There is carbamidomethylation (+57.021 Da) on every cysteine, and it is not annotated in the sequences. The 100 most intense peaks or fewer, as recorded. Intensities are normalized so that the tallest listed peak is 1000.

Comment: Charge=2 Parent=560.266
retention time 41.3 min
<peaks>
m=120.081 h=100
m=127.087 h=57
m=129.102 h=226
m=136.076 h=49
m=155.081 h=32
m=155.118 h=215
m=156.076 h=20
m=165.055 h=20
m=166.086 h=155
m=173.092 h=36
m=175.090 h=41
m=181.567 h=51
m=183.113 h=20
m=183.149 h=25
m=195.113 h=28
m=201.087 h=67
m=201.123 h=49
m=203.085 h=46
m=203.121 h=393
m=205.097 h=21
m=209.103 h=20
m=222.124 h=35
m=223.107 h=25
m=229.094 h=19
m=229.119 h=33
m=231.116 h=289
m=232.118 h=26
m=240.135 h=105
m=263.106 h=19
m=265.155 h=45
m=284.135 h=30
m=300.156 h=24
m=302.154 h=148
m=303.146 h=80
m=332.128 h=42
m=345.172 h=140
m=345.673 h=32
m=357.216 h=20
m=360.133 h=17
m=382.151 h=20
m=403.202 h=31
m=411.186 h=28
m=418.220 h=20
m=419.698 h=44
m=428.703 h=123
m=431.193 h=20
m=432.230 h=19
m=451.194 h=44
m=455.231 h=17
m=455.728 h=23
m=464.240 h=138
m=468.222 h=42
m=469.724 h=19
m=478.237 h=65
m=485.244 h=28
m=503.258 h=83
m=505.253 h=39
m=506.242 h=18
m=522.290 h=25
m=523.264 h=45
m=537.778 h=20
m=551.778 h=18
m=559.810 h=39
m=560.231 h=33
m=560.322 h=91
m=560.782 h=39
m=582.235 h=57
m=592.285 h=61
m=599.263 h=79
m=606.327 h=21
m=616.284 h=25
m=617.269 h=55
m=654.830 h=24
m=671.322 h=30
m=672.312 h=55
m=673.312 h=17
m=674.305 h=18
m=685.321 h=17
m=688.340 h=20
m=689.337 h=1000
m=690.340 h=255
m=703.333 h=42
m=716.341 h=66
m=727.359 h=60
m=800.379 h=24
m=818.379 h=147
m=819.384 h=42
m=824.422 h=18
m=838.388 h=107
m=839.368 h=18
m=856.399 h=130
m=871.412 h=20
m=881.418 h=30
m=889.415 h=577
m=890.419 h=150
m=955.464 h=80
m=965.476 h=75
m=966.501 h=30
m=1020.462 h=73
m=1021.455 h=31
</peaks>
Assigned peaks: {"173.092": "int AE-CO", "175.090": "int MA-CO", "201.087": "int AE", "203.085": "int MA", "203.121": "a2+", "205.097": "y1+", "231.116": "b2+", "232.118": "b2+ isotope", "302.154": "b3+", "332.128": "int MAE", "345.172": "y6++", "345.673": "y6++ isotope", "403.202": "a4+", "418.220": "y3+", "431.193": "b4+", "485.244": "int PSSGR", "505.253": "y4+", "592.285": "y5+", "671.322": "y6-H2O+", "672.312": "y6-NH3+", "673.312": "y6-NH3+ isotope", "689.337": "y6+", "690.340": "y6+ isotope", "818.379": "y7+", "819.384": "y7+ isotope", "871.412": "y8-H2O+", "889.415": "y8+", "890.419": "y8+ isotope", "1020.462": "y9+"}
Leading candidate: VMAEPSSGRW, 0.99
Chemical formula: C48H74N14O15S; Intensity explained: 52%; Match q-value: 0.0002

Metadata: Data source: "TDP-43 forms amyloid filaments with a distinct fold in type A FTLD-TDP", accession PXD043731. Source species: Homo sapiens. Digestion: chymotrypsin. Fragmentation was carried out by HCD, with Orbitrap Eclipse as the instrument.